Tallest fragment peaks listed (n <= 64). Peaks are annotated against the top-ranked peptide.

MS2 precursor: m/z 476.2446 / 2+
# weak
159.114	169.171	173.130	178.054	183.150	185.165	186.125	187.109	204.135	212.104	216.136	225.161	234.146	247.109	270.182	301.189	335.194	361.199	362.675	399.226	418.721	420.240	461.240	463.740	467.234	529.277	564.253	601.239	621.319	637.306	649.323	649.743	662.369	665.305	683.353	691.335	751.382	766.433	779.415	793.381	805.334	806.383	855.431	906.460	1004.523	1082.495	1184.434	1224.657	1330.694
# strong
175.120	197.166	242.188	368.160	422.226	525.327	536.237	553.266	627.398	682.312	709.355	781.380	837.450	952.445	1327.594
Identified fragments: 234.146 -> y2 +SK, 335.194 -> y3 +T, 422.226 -> y4 +S, 553.266 -> y5 +M, 682.312 -> y6 +E, 781.380 -> y7 +V, 270.182 -> b2 +[Carbamidomethyl]-IV, 399.226 -> b3 +E, 216.136 -> y2-H2O, 536.237 -> y5-NH3, 242.188 -> a2
Candidates:
1. [Carbamidomethyl]-IVEMSTSK: highly likely
Modifications: carbamidomethylation on the N-terminus; Elemental formula: C39H70N10O15S; Monoisotopic mass: 950.4743 Da; Bond coverage: 6 of 7; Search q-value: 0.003; Precursor neutral mass: 950.475 Da

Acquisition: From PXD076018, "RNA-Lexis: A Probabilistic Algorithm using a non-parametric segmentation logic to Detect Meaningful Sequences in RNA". Material from Homo sapiens was analysed. Enzyme: trypsin. Spectra from Orbitrap Exploris 480. Note that fragments of known charge are reported as if singly charged.